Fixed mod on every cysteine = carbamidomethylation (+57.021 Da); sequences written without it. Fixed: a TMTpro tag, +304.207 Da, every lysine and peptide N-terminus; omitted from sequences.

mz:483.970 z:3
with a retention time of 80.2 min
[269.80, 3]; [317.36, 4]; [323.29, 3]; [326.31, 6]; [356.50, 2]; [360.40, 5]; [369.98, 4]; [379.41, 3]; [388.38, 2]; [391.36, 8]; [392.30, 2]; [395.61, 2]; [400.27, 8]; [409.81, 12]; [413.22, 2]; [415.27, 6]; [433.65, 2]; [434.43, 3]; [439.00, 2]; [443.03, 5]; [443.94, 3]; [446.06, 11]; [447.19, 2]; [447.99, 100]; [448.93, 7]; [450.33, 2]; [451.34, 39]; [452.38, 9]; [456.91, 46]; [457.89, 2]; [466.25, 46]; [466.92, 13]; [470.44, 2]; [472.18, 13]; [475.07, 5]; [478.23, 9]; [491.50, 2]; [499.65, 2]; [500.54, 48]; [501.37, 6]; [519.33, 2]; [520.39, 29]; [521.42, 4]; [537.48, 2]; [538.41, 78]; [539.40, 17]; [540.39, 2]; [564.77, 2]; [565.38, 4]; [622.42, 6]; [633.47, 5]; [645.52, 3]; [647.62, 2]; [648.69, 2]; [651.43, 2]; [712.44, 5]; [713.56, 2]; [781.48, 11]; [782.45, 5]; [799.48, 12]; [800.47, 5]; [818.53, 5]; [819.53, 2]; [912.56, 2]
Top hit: FLFSISK, probability 0.75; else FLFSLSK, probability 0.20
The I/L forms fit the peaks equally well.
Identified fragments, assuming the first: {"y1": 451.34, "y2": 538.41, "b2": 565.38, "b3": 712.44, "b4": 799.48, "b4(2+)": 400.27, "b5": 912.56, "b5(2+)": 456.91, "b6(2+)": 500.54, "y2-H2O": 520.39, "y3-H2O": 633.47, "b4-H2O": 781.48, "b5-H2O(2+)": 447.99, "a2": 537.48, "precursor-H2O(3+)": 478.23, "y2 13C": 539.40, "b3 13C": 713.56, "b4-H2O 13C": 782.45, "b4 13C": 800.47}

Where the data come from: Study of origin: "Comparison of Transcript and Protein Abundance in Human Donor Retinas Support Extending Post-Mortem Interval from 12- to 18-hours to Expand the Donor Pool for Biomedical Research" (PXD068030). The sample was taken from Homo sapiens. Sample conditions: material: retina (macular punch inferior to fovea); mixed in multiplex: post-mortem interval 12 h and 18 h, 7 donors; fraction: high pH fraction 40% acetonitrile. The protease used was trypsin. Fragment spectra were generated by CID and measured on Orbitrap Eclipse. Fragments were measured at unit resolution, so match them within 0.5 m/z.